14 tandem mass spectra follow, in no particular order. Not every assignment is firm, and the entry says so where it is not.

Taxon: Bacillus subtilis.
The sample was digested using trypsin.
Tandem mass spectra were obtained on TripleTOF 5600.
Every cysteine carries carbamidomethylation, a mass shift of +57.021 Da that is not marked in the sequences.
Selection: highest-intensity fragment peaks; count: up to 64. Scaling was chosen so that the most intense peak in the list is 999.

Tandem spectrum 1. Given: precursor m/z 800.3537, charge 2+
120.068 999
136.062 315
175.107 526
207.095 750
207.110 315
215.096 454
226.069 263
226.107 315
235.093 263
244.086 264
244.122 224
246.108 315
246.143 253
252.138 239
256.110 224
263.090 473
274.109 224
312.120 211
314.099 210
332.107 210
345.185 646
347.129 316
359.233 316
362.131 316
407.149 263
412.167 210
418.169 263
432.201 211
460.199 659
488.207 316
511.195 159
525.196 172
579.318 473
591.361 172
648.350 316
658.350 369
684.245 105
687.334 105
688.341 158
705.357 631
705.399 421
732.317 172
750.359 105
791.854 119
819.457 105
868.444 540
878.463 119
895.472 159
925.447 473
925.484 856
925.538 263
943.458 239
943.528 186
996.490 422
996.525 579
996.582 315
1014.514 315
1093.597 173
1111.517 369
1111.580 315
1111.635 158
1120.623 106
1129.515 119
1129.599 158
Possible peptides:
* VGSFDAGYGS[+79.9663]GYLAR	confident, 99%
Taxon: Bacillus subtilis
Residues whose order the peaks leave open: V1-S10, G11-Y12, L13-R15
Fragment ions:
m/z 359.233: y3
m/z 488.207: b5-H2O
m/z 579.318: y5
m/z 648.350: y6-H3PO4
m/z 705.357: y7-H3PO4
m/z 868.444: y8-H3PO4
m/z 925.447: y9-H3PO4
m/z 996.490: y10-H3PO4
m/z 1111.517: y11-H3PO4

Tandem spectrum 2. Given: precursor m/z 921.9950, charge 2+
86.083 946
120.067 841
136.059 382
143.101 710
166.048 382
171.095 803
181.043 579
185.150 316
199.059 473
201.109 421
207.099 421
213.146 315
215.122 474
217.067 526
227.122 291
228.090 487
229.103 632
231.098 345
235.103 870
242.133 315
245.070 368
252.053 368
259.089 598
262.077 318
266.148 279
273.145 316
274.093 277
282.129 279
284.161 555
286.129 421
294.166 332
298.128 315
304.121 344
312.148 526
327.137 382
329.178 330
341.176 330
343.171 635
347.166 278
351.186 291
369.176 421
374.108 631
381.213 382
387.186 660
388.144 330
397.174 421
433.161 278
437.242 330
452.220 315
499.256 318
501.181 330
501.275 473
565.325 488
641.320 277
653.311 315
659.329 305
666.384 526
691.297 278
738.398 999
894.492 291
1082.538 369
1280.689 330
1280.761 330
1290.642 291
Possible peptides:
* AVASSFGLDTIDTLTGFK	fairly confident, 90%
Taxon: Bacillus subtilis
Residues whose order the peaks leave open: A1-S4, S5-F6, G7-T10, I11-D12, L14-K18
Fragment ions:
m/z 329.178: b4
m/z 565.325: y5
m/z 666.384: y6
m/z 894.492: y8
m/z 1280.689: y12

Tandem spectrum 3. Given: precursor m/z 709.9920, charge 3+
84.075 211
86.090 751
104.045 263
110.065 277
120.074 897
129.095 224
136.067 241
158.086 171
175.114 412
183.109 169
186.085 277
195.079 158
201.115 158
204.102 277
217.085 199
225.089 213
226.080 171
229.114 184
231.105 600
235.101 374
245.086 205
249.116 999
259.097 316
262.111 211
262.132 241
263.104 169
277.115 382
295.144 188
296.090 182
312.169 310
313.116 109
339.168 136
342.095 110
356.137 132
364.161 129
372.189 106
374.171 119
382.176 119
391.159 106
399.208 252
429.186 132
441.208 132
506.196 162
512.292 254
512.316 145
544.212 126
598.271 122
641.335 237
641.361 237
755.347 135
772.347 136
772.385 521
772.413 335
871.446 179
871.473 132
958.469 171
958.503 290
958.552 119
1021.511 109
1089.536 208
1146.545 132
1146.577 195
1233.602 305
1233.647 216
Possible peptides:
* EFIDFNESGMSVMELSHR	confident, 99%
Taxon: Bacillus subtilis
Residues whose order the peaks leave open: E1-F2, I3-S8, S16-R18
Fragment ions:
m/z 277.115: b2
m/z 312.169: y5-H2O²⁺
m/z 372.189: b3-H2O
m/z 382.176: y3-NH3
m/z 399.208: y3
m/z 512.292: y4
m/z 641.335: y5
m/z 755.347: y6-NH3
m/z 772.385: y6
m/z 871.446: y7
m/z 958.469: y8
m/z 1089.536: y9
m/z 1146.545: y10

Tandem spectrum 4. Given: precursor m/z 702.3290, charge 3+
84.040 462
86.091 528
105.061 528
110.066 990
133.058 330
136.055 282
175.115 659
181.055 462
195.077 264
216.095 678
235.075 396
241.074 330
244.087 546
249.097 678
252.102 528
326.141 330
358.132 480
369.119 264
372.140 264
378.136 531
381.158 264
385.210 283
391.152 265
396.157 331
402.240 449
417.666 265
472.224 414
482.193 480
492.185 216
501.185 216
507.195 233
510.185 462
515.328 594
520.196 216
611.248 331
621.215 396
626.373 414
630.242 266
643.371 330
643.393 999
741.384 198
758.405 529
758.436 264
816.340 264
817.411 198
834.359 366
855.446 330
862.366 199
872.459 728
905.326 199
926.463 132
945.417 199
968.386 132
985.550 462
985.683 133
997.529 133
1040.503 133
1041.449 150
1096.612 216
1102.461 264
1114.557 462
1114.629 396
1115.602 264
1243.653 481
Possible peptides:
* SQEEHNHEELNDQLQVR	confident, 99%
Taxon: Bacillus subtilis
Residues whose order the peaks leave open: S1-Q2, E3-H5, N6-E9, Q15-R17
Fragment ions:
m/z 216.095: b2
m/z 358.132: internal-NDQ
m/z 402.240: y3
m/z 515.328: y4
m/z 611.248: b5
m/z 626.373: y5-NH3
m/z 643.393: y5
m/z 741.384: y6-NH3
m/z 758.405: y6
m/z 855.446: y7-NH3
m/z 872.459: y7
m/z 985.550: y8

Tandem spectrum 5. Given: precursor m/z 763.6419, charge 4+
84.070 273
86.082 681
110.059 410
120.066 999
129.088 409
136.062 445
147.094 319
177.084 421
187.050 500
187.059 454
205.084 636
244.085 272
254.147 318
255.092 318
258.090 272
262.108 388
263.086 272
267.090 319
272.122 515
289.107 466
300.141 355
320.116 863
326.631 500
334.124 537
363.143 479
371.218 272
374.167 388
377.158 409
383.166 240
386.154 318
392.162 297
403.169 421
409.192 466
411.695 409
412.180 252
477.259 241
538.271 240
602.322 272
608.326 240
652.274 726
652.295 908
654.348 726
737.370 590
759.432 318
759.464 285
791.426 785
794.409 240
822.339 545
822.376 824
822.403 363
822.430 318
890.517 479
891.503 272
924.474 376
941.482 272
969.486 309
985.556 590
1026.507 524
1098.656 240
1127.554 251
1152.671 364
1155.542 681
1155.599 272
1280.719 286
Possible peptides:
* DRHENIGFGEIGFDALQYVVHHEQLK	tentative, 60%
Fragment ions:
m/z 392.162: b3-NH3
m/z 409.192: b3
m/z 411.695: b7²⁺
m/z 652.274: b5
m/z 654.348: y5
m/z 791.426: y6
m/z 822.376: b7

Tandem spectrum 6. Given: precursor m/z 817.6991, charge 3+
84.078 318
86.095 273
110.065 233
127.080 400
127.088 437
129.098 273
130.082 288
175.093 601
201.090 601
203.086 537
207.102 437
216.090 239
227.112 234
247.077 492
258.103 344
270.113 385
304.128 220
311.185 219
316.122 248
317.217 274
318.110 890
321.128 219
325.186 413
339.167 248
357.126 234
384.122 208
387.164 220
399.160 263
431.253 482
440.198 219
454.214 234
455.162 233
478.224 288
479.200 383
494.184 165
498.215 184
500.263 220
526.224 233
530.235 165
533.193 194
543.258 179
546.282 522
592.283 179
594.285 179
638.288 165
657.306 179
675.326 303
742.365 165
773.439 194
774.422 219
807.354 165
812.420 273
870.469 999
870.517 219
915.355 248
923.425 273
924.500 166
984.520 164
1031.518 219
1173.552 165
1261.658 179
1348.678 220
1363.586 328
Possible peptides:
* AMDAEAGVM[+15.9949]ISAS[+79.9663]HNPVQDNGIK	tentative, 45%
* AMDAEAGVM[+15.9949]IS[+79.9663]ASHNPVQDNGIK	tentative, 40%
The doubt is over which residue is modified.
Taxon: Bacillus subtilis
Fragment ions (best match):
m/z 86.095: imm. L/I
m/z 175.093: a2
m/z 203.086: b2
m/z 317.217: y3
m/z 318.110: b3
m/z 325.186: internal-PVQ
m/z 431.253: y4
m/z 546.282: y5
m/z 870.469: y8
m/z 923.425: y17-NH3²⁺
m/z 984.520: y9
m/z 1348.678: y13-H3PO4

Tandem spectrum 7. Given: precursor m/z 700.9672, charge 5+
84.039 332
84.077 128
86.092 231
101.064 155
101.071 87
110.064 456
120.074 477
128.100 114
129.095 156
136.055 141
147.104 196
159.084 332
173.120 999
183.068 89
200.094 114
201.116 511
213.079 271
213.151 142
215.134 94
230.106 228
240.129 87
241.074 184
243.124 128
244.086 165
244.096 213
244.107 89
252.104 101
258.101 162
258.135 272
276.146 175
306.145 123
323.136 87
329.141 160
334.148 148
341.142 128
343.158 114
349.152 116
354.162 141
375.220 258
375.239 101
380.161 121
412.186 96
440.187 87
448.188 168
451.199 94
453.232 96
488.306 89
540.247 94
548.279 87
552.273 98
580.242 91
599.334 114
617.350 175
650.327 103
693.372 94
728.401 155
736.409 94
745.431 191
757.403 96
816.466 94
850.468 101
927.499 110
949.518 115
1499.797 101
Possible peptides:
* TVLGFWGVQDLHTVVIEGHNAAPDQAQEIVEK	tentative, 60%
Fragment ions:
m/z 101.071: imm. Q
m/z 375.220: y3
m/z 488.306: y4
m/z 599.334: y5-H2O
m/z 617.350: y5

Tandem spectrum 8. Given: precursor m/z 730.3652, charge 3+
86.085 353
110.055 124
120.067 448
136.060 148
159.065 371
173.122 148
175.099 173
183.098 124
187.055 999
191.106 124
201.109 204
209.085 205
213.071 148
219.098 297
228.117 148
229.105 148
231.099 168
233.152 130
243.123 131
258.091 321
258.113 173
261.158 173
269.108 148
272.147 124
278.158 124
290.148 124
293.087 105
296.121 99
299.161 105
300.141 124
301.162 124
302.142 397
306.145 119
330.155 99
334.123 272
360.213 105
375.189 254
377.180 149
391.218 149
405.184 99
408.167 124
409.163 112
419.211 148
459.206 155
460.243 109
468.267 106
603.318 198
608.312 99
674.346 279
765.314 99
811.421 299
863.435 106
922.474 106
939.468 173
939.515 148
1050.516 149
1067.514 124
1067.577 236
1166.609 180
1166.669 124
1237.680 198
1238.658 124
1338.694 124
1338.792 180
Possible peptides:
* DAAFADIFTAVQQHAVEAER	fairly confident, 90%
Taxon: Bacillus subtilis
Residues whose order the peaks leave open: D1-A3, A5-F8, T9-A10, V16-R20
Fragment ions:
m/z 258.113: b3
m/z 405.184: b4
m/z 603.318: y5
m/z 674.346: y6
m/z 811.421: y7
m/z 939.468: y8
m/z 1050.516: y9-NH3
m/z 1067.514: y9
m/z 1166.609: y10
m/z 1338.694: y12

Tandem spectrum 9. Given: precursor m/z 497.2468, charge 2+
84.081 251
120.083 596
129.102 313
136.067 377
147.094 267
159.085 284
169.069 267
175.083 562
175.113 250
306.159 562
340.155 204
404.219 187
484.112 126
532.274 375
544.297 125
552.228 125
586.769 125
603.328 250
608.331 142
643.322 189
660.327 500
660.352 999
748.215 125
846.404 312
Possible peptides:
* FWGAQTQR	confident, 99%
Taxon: Bacillus subtilis
Residues whose order the peaks leave open: F1-W2, T6-R8
Fragment ions:
m/z 120.083: imm. F
m/z 306.159: a2
m/z 404.219: y3
m/z 532.274: y4
m/z 603.328: y5
m/z 643.322: y6-NH3
m/z 660.352: y6

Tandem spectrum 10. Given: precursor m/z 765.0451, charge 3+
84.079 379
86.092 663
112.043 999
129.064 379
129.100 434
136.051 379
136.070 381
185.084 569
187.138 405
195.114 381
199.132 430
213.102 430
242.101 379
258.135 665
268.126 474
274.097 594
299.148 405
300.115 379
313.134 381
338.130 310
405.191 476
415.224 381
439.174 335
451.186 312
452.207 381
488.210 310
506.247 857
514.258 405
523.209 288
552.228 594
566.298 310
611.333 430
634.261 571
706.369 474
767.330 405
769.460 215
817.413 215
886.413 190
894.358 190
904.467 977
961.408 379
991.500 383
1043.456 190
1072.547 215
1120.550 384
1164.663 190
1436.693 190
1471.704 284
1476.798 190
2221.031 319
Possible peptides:
* NGTDSLVVAGTTGESPTLSTEEK	fairly confident, 90%
Taxon: Bacillus subtilis
Residues whose order the peaks leave open: N1-A9, G10-G13, P16-T17, L18-S19, E21-K23
Fragment ions:
m/z 405.191: y3
m/z 506.247: y4
m/z 706.369: y6
m/z 904.467: y8
m/z 991.500: y9
m/z 1120.550: y10
m/z 1436.693: y14

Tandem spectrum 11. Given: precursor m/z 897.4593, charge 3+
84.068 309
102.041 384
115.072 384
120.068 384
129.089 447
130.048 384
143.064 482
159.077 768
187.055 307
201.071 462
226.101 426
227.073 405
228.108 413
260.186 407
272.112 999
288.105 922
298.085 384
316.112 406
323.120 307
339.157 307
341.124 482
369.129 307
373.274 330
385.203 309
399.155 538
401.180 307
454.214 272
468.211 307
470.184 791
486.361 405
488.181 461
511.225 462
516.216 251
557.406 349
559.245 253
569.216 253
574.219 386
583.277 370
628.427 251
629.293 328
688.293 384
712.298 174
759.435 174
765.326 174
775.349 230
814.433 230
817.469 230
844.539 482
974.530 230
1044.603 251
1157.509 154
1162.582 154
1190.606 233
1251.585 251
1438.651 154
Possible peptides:
* AAELEGEFAELNGWEAESEAAILLK	fairly confident, 90%
Taxon: Bacillus subtilis
Residues whose order the peaks leave open: A1-L4, E5-E15, A16-E19, L23-K25
Fragment ions:
m/z 373.274: y3
m/z 385.203: b4
m/z 486.361: y4
m/z 557.406: y5
m/z 628.427: y6
m/z 1044.603: y10

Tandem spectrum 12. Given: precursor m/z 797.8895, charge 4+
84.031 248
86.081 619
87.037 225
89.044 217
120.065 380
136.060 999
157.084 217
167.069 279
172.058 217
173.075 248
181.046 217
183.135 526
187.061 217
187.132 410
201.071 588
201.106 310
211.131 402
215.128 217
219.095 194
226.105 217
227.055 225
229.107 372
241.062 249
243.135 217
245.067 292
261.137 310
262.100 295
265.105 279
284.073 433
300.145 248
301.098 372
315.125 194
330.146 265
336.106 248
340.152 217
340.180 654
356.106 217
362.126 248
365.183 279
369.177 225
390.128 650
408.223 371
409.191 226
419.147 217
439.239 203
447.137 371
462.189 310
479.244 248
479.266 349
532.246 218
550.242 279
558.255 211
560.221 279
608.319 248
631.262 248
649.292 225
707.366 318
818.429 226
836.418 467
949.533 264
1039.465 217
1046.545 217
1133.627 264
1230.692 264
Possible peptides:
* EDYGIAENFLYTLNGEEPSPIEVEAFNK	tentative, 60%
Fragment ions:
m/z 390.128: b3-H2O
m/z 408.223: y3
m/z 479.266: y4
m/z 631.262: b6-H2O
m/z 649.292: b6
m/z 707.366: y6
m/z 836.418: y7
m/z 1046.545: y9

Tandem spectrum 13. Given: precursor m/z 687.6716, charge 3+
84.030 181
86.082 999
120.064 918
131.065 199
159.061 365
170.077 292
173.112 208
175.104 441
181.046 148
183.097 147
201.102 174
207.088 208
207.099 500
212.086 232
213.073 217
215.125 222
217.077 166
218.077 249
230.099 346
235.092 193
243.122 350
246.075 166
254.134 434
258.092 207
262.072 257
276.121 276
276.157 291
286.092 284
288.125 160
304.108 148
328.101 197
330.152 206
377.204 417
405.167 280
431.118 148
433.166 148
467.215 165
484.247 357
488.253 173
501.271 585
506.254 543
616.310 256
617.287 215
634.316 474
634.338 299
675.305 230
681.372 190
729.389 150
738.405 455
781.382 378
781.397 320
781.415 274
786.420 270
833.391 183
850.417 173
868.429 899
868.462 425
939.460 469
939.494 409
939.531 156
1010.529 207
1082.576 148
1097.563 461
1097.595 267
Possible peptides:
* ASLETDSFLSAASFQETTR	fairly confident, 90%
Taxon: Bacillus subtilis
Residues whose order the peaks leave open: A1-D6, S7-A11, E16-R19
Fragment ions:
m/z 484.247: b5-H2O
m/z 488.253: y4-H2O
m/z 506.254: y4
m/z 616.310: y5-H2O
m/z 617.287: b6
m/z 634.316: y5
m/z 781.382: y6
m/z 850.417: y7-H2O
m/z 868.429: y7
m/z 939.460: y8

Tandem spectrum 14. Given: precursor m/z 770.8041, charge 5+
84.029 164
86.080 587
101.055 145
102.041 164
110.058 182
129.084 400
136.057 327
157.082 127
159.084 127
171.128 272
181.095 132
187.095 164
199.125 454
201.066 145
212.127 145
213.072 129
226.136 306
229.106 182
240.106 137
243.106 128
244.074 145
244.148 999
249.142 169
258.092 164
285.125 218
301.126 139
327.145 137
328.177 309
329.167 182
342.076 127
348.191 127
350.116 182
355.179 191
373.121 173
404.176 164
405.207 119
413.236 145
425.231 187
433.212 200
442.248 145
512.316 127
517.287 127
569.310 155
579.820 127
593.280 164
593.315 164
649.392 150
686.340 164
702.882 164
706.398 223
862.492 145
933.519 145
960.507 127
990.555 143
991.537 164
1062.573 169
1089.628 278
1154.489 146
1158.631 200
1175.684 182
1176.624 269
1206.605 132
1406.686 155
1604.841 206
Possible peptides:
* VVELAHFHGVSVEAELGTVGGQEDDVIAEGVIYADPK	tentative, 60%
Fragment ions:
m/z 512.316: b5
m/z 1176.624: b11